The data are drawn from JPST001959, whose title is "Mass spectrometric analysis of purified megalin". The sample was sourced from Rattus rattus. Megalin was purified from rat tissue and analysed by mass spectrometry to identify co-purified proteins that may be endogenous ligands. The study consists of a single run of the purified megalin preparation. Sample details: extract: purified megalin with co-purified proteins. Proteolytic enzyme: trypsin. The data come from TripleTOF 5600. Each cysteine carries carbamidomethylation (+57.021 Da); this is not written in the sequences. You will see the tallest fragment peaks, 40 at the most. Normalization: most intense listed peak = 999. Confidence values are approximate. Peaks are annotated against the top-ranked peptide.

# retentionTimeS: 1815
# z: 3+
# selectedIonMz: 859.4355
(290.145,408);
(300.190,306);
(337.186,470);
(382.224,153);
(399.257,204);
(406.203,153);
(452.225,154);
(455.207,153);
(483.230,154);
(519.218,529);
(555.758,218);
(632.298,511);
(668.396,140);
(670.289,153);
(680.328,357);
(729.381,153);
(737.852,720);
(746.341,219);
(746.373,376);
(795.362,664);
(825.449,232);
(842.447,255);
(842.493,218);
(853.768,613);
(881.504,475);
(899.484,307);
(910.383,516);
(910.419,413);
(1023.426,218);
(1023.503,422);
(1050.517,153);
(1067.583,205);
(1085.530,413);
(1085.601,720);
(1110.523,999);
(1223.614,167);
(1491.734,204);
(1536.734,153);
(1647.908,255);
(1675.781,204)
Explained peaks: 1110.523 [y9], 737.852 [y13-NH3^2], 795.362 [y6], 519.218 [y4], 910.383 [y7], 632.298 [y5], 290.145 [y2], 899.484 [b9], 300.190 [b3], 842.447 [b8], 825.449 [b8-NH3], 555.758 [y9^2], 399.257 [b4], 1491.734 [y13], 1223.614 [y10], 455.207 [internal-GWPN], 729.381 [b7]
Ranking:
1. SVLVSENLGWPNGLSIDYLNDDR (99%)
Formula: C113H174N30O39; Monoisotopic mass: 2575.2554 Da; Error: +11.3 ppm; Matched intensity: 49%; Bond coverage: 13 of 22; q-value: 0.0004; Measured neutral mass: 2575.285 Da